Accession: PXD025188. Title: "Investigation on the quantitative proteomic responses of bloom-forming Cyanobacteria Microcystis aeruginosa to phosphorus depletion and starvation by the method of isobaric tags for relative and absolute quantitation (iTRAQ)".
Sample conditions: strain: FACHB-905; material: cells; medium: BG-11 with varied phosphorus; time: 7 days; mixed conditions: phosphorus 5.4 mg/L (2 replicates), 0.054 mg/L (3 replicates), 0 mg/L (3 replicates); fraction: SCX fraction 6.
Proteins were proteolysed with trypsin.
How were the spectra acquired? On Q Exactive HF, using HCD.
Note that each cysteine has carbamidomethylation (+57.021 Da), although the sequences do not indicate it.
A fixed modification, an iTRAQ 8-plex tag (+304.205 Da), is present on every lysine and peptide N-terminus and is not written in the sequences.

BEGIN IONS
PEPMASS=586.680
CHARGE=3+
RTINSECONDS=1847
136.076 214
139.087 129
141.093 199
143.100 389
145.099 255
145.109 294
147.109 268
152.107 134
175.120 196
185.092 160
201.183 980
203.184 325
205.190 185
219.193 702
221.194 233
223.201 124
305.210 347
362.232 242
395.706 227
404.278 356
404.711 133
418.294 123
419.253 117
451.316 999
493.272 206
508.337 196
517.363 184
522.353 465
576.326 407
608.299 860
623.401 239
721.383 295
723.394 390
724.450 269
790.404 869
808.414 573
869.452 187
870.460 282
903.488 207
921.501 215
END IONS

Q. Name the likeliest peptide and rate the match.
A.
1) GMDISIITTAK, probability 99%

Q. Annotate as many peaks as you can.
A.
| m/z | ion |
|---|---|
| 451.316 | y1 |
| 522.353 | y2 |
| 623.401 | y3 |
| 724.450 | y4 |
| 362.232 | b1 |
| 493.272 | b2 |
| 608.299 | b3 |
| 721.383 | b4 |
| 808.414 | b5 |
| 921.501 | b6 |
| 790.404 | b5-H2O |
| 903.488 | b6-H2O |
| 305.210 | cleaved tag |

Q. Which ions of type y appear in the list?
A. y1, y2, y3 and y4.

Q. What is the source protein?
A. Large ribosomal subunit protein uL5 (rplE, B0JHZ1), residues 152 to 162.

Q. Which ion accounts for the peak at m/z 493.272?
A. m/z 493.272 corresponds to b2, i.e. the first 2 residues (GM), charge 1+.